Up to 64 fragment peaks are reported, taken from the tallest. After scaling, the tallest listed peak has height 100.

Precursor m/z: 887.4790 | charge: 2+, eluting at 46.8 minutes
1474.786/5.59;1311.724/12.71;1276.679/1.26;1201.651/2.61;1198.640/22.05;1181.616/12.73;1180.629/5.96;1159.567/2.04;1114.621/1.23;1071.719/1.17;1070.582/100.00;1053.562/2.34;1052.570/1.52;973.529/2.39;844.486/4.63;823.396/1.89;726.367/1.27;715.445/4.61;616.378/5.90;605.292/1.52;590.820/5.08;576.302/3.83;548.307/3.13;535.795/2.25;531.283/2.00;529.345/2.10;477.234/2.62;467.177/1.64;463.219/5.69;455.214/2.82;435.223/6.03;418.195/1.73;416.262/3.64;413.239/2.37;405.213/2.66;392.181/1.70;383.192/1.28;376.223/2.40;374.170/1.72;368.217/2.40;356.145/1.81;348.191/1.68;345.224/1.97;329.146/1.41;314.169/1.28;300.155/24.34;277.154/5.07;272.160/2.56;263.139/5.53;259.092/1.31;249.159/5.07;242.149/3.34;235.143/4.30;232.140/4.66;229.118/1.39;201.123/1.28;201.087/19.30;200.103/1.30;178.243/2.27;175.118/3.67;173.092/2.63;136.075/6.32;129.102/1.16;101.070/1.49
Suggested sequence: AEVYLQPEEVSLAIGR [90%]
Error: +7.1 ppm
Backbone bonds with an ion: 14 of 15
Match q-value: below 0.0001
Protein: Transcription termination/antitermination protein NusA (nusA, A0A0H5AZ70)
Protein's organism: Prevotella intermedia
Measured neutral mass: 1772.943 Da
Stretches of unproven order: A1-E2
Assigned peaks:
1474.786/5.59 y13;1311.724/12.71 y12;1276.679/1.26 unknown;1201.651/2.61 unknown;1198.640/22.05 y11;1181.616/12.73 y11-NH3;1180.629/5.96 y11-H2O;1159.567/2.04 unknown;1114.621/1.23 unknown;1071.719/1.17 unknown;1070.582/100.00 y10;1053.562/2.34 y10-NH3;1052.570/1.52 y10-H2O;973.529/2.39 y9;844.486/4.63 y8;823.396/1.89 unknown;726.367/1.27 unknown;715.445/4.61 y7;616.378/5.90 y6;605.292/1.52 unknown;590.820/5.08 y11-H2O++;576.302/3.83 b5;548.307/3.13 a5;535.795/2.25 y10++;531.283/2.00 unknown;529.345/2.10 y5;477.234/2.62 unknown;467.177/1.64 unknown;463.219/5.69 b4;455.214/2.82 int. PEEV;435.223/6.03 a4;418.195/1.73 unknown;416.262/3.64 y4;413.239/2.37 unknown;405.213/2.66 int. YLQ;392.181/1.70 int. EVY;383.192/1.28 unknown;376.223/2.40 int. VYL;374.170/1.72 int. EVY-H2O;368.217/2.40 unknown;356.145/1.81 int. PEE;348.191/1.68 unknown;345.224/1.97 y3;329.146/1.41 unknown;314.169/1.28 unknown;300.155/24.34 b3;277.154/5.07 int. YL;272.160/2.56 a3;263.139/5.53 int. VY;259.092/1.31 int. EE;249.159/5.07 int. YL-CO;242.149/3.34 int. LQ;235.143/4.30 int. VY-CO;232.140/4.66 y2;229.118/1.39 int. EV;201.123/1.28 int. SL;201.087/19.30 b2;200.103/1.30 unknown;178.243/2.27 unknown;175.118/3.67 y1;173.092/2.63 a2;136.075/6.32 immonium Y;129.102/1.16 unknown;101.070/1.49 immonium Q

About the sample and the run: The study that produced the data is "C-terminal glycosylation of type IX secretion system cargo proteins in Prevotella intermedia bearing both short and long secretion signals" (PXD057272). Sample species: Prevotella intermedia ATCC 25611 = DSM 20706. Protease used: trypsin. Analysis was carried out on Orbitrap Fusion Lumos.